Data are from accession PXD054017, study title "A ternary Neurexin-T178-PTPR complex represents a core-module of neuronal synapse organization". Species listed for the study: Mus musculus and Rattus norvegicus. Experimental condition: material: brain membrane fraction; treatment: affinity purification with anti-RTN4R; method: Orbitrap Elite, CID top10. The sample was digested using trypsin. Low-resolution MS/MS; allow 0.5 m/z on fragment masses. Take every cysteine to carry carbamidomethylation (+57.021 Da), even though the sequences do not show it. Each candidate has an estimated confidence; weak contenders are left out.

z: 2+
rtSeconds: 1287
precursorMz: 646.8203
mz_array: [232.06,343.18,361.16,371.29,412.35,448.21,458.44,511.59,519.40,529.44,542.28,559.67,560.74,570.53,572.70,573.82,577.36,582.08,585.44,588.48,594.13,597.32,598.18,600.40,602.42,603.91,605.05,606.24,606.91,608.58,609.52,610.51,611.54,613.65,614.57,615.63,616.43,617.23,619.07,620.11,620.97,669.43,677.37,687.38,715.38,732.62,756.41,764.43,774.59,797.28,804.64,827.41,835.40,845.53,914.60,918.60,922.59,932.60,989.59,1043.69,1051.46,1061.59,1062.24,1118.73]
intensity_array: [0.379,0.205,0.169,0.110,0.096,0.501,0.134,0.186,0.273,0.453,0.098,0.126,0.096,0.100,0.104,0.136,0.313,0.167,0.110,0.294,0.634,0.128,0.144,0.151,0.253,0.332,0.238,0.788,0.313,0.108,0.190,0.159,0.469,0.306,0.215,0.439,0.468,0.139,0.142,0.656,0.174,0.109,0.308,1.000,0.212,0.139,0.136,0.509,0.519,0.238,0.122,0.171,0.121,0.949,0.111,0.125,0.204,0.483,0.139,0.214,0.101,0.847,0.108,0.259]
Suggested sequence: not identified